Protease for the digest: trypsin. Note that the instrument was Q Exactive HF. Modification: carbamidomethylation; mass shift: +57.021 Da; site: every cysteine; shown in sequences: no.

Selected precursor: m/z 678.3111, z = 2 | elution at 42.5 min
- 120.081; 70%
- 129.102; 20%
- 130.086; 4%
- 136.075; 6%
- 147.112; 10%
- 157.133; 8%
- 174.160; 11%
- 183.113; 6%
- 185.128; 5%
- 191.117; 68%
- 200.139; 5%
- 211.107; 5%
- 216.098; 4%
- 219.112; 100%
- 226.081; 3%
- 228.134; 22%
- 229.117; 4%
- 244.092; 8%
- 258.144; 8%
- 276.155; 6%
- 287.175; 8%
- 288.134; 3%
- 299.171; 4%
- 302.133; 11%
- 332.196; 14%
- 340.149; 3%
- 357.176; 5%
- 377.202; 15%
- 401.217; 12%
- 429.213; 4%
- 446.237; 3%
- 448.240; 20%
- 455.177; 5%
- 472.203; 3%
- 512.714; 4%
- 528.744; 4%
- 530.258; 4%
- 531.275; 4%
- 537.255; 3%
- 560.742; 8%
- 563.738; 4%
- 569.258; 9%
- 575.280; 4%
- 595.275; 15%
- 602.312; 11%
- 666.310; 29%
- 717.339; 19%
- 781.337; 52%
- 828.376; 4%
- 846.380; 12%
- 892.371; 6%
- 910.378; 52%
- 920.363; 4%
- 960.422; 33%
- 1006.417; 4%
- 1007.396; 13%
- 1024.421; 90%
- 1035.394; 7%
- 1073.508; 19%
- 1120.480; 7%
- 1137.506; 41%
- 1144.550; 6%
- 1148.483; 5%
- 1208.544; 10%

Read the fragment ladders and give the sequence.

A neutral mass of 1354.608 Da follows from the precursor at m/z 678.3111 with charge 2+.

Here is the y series, read from the C-terminus and starting from water plus a proton (19.018):
y1 147.112: +128.094 = K
y2 276.155: +129.043 = E
y3 377.202: +101.047 = T
y4 448.240: +71.038 = A
y5 595.275: +147.035 = M(+15.99)
y6 666.310: +71.035 = A
y7 781.337: +115.027 = D
y8 910.378: +129.041 = E
y9 1024.421: +114.043 = N
y10 1137.506: +113.085 = L/I
y11 1208.544: +71.038 = A
Mass difference, last y ion to MH+: 147.07 = F

In the b series, reading runs from the N-terminus and begins at a proton (1.007):
b2 219.112: +218.105 = a gap consistent with A + F
b3 332.196: +113.084 = L/I
b4 446.237: +114.041 = N
b5 575.280: +129.043 = E

Calculated mass 1354.607 Da; matched peptide FALNEDAM[Oxidation]ATEK. Caveat: nothing in these steps tells L from I.

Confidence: high, 99%
Fragment matches: 120.081 = immonium F, 129.102 = y1-H2O, 130.086 = y1-NH3, 147.112 = y1, 157.133 = int. AL-CO, 185.128 = int. AL, 191.117 = a2, 200.139 = int. LN-CO, 216.098 = int. NE-CO, 219.112 = b2, 226.081 = int. NE-H2O, 228.134 = int. LN, 244.092 = int. NE, 258.144 = y2-H2O, 276.155 = y2, 299.171 = int. ALN, 302.133 = int. ATE, 332.196 = b3, 357.176 = int. LNE, 377.202 = y3, 429.213 = b4-NH3, 446.237 = b4, 448.240 = y4, 472.203 = int. LNED, 512.714 = y9 2+, 531.275 = y5-CH4SO, 537.255 = y10-CH4SO 2+, 560.742 = y10-NH3 2+, 569.258 = y10 2+, 575.280 = b5, 595.275 = y5, 602.312 = y6-CH4SO, 666.310 = y6, 717.339 = y7-CH4SO, 781.337 = y7, 846.380 = y8-CH4SO, 892.371 = y8-H2O, 910.378 = y8, 960.422 = y9-CH4SO, 1006.417 = y9-H2O, 1007.396 = y9-NH3, 1024.421 = y9, 1073.508 = y10-CH4SO, 1120.480 = y10-NH3, 1137.506 = y10, 1144.550 = y11-CH4SO, 1208.544 = y11